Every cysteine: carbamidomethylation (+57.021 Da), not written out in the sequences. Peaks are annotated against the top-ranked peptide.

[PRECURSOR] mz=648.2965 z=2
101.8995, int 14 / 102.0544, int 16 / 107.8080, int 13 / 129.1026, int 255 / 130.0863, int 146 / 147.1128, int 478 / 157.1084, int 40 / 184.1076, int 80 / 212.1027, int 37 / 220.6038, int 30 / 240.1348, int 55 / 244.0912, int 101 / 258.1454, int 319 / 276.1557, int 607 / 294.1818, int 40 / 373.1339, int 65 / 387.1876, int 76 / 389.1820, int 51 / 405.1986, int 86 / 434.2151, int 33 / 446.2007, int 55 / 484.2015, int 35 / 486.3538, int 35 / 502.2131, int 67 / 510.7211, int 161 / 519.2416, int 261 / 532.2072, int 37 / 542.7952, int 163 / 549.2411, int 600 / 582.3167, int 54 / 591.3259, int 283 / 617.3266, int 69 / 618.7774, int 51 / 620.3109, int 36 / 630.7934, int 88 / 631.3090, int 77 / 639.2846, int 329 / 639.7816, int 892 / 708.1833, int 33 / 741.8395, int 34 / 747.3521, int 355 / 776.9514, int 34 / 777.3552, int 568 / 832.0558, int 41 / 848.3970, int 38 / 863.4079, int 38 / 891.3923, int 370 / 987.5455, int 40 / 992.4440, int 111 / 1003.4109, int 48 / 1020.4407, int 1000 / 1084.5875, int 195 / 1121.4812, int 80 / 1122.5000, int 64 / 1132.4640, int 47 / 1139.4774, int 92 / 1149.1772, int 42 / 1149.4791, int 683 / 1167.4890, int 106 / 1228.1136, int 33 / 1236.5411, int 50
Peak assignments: y1 +K = 147.11; y2 +E = 276.16; y3 +E = 405.20; y4 +N = 519.24; y6 +VE = 747.35; y10 = 1139.48; b4 = 434.22; b5 +D = 549.24; b7 +VE = 777.36; b7 2+ = 389.18; b8 +N = 891.39; b8 2+ = 446.20; b9 +E = 1020.44; b9 2+ = 510.72; b10 +E = 1149.48; y1-H2O = 129.10; y1-NH3 = 130.09; y2-H2O = 258.15; y3-H2O = 387.19; y4-NH3 = 502.21; y10-H2O = 1121.48; b9-NH3 = 1003.41; b10-NH3 = 1132.46; a9 = 992.44; parent-H2O 2+ = 639.28; parent-NH3 2+ = 639.78; internal EN = 244.09; internal ENE = 373.13; imm(E) = 102.05
Ranking:
1) RGGYDVENEEK (0.99)
PTMs: none | Chemical formula: C53H82N16O22 | Monoisotopic mass: 1294.5790 Da | Precursor neutral mass: 1294.578 Da | Stretches of unproven order: G2-Y4, V6-E7

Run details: The sample: run type: standard. Tandem mass spectra were obtained by HCD. These are synthetic peptides, not a digest.